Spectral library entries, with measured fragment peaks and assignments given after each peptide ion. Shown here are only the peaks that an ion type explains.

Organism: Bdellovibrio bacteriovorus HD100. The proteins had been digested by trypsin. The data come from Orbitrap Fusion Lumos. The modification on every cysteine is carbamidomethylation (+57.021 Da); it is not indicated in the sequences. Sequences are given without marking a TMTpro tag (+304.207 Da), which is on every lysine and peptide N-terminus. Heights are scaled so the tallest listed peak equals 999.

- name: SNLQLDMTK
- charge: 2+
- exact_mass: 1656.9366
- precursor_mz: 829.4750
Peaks
| 1266.7050 | 143 | (y8+)
| 1207.6290 | 297 | (b8+)
| 1152.6570 | 162 | (y7+)
| 1106.5823 | 242 | (b7+)
| 1088.5773 | 39 | (b7-H2O+)
| 1039.5748 | 301 | (y6+)
| 1022.5580 | 75 | (y6-NH3+)
| 1021.5679 | 57 | (y6-H2O+)
| 975.5421 | 999 | (b6+)
| 958.5241 | 58 | (b6-NH3+)
| 911.5184 | 467 | (y5+)
| 860.5151 | 426 | (b5+)
| 832.5207 | 43 | (a5+)
| 820.9602 | 308 | (p-NH3++)
| 820.4725 | 156 | (p-H2O++)
| 798.4331 | 550 | (y4+)
| 747.4313 | 914 | (b4+)
| 719.4379 | 126 | (a4+)
| 683.4069 | 840 | (y3+)
| 619.3721 | 464 | (b3+)
| 591.3777 | 290 | (a3+)
| 552.3666 | 406 | (y2+)
| 506.2878 | 435 | (b2+)
| 488.2735 | 61 | (b2-H2O+)
| 478.2952 | 54 | (a2+)
| 451.3204 | 503 | (y1+)
| 392.2470 | 309 | (b1+)
| 364.2508 | 64 | (a1+)
| 356.1913 | 40 | (NLQ internal)
| 305.2137 | 261 | (tag ion)
//
Reliability: 0.99